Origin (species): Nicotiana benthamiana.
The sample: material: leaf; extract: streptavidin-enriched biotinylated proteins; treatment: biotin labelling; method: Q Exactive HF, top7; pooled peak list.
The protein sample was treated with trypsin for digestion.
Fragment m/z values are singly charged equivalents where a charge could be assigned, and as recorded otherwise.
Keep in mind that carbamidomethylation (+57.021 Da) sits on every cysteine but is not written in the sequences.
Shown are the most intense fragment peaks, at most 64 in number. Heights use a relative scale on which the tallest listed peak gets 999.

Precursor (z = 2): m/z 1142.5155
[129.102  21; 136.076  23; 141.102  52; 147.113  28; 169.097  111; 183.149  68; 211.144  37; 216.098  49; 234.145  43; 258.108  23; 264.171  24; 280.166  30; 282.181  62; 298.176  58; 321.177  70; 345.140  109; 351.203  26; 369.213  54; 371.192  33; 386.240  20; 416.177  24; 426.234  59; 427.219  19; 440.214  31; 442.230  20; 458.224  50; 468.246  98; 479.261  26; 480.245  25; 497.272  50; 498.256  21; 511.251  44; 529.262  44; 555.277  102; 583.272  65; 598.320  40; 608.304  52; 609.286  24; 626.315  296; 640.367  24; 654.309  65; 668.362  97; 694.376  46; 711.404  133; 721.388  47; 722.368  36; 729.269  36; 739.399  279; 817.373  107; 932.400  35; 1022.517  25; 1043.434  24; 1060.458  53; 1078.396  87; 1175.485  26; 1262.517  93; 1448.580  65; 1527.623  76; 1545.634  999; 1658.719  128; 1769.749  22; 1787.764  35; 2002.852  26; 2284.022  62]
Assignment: APISQQ[Deamidated]LPGESDQDYADFSSK
Probability correct: 98%
Other contenders: none
Modified residues: deamidation on Q6
Chemical formula: C98H146N24O39
Theoretical neutral mass: 2283.0179 Da
Precursor error: -0.6 ppm
Bonds covered: 18 of 20
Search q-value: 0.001
Measured neutral mass: 2283.016 Da
Residues whose order the peaks leave open: A1-P2, G9-E10
Interpreted peaks: [(129.102, "y(1)-18"), (136.076, "Y immonium"), (141.102, "a(2)"), (147.113, "y(1)"), (169.097, "b(2)"), (183.149, "internal PI-28"), (211.144, "internal PI"), (216.098, "internal SQ"), (234.145, "y(2)"), (258.108, "internal QQ[Deamidated]"), (264.171, "b(3)-18"), (280.166, "internal PIS-18"), (282.181, "b(3)"), (298.176, "internal PIS"), (321.177, "y(3)"), (345.140, "internal SQQ[Deamidated]"), (351.203, "b(4)-18"), (369.213, "b(4)"), (371.192, "internal QQ[Deamidated]L"), (426.234, "internal PISQ"), (458.224, "internal ISQQ[Deamidated]"), (468.246, "y(4)"), (479.261, "b(5)-18"), (480.245, "b(5)-17"), (497.272, "b(5)"), (555.277, "internal PISQQ[Deamidated]"), (583.272, "y(5)"), (598.320, "a(6)"), (608.304, "b(6)-18"), (609.286, "b(6)-17"), (626.315, "b(6)"), (654.309, "y(6)"), (668.362, "internal PISQQ[Deamidated]L"), (711.404, "a(7)"), (721.388, "b(7)-18"), (722.368, "b(7)-17"), (739.399, "b(7)"), (817.373, "y(7)"), (932.400, "y(8)"), (1022.517, "b(10)"), (1043.434, "y(9)-17"), (1060.458, "y(9)"), (1175.485, "y(10)"), (1262.517, "y(11)"), (1448.580, "y(13)"), (1527.623, "y(14)-18"), (1545.634, "y(14)"), (1658.719, "y(15)"), (1769.749, "y(16)-18"), (1787.764, "y(16)"), (2002.852, "y(18)"), (2284.022, "prec")]